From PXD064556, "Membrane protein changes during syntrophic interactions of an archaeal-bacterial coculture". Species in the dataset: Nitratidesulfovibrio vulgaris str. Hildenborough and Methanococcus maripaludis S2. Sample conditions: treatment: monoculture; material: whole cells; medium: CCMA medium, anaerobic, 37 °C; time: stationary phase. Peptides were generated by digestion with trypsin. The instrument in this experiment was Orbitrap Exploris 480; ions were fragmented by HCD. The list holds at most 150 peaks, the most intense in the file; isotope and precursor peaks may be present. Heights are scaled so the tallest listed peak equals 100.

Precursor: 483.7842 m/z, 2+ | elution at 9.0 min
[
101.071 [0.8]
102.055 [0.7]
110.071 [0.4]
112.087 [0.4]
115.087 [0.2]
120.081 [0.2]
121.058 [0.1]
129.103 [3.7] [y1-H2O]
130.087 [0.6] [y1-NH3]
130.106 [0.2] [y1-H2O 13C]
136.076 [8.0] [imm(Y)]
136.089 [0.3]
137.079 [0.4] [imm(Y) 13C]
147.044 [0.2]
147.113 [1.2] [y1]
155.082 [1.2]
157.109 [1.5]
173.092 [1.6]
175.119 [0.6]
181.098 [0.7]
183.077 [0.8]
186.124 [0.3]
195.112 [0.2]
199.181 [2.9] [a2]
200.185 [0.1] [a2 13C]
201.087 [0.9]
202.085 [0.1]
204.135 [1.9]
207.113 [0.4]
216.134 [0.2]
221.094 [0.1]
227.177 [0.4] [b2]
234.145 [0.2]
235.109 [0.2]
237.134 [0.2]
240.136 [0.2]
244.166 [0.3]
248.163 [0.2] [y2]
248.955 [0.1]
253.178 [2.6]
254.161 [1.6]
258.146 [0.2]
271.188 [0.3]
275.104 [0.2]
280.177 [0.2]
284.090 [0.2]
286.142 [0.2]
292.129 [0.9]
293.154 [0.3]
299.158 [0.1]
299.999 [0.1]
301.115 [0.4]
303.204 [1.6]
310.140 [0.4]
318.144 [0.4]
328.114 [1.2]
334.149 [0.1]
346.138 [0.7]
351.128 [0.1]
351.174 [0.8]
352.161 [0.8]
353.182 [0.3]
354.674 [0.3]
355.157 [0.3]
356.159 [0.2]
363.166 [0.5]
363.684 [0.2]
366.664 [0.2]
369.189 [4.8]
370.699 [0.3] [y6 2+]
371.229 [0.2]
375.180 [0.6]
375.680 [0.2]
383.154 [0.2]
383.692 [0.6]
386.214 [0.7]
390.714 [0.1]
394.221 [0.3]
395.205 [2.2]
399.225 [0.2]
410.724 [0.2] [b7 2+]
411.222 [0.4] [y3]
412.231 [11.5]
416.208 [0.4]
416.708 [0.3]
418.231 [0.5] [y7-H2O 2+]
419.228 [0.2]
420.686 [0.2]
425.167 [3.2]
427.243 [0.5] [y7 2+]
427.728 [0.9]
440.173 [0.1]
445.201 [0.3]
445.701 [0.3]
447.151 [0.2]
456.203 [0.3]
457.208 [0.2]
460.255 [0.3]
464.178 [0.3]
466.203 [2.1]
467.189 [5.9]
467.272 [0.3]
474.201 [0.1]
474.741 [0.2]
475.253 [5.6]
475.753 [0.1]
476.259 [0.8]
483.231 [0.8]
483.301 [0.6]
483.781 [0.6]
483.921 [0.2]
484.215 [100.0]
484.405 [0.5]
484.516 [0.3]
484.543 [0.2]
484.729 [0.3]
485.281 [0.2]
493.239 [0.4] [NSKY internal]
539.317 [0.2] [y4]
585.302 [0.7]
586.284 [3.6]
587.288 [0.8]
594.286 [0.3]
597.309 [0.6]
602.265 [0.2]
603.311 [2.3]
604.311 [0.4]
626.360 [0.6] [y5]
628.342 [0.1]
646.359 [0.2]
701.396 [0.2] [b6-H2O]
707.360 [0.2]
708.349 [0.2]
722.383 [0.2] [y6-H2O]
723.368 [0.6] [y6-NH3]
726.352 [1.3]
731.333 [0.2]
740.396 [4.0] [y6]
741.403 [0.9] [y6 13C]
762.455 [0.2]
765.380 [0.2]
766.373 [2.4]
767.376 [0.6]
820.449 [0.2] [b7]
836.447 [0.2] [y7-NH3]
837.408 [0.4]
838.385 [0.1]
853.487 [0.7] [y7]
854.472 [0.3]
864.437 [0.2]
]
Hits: {"LINSKYTK": 0.99}
PTMs: none | Calculated monoisotopic mass: 965.5546 Da | Explained intensity: 13% | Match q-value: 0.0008 | Source protein: Glutamate synthase large subunit archaeal subunit 3 (MMP0082, Q6M136) | Position in protein: 238-245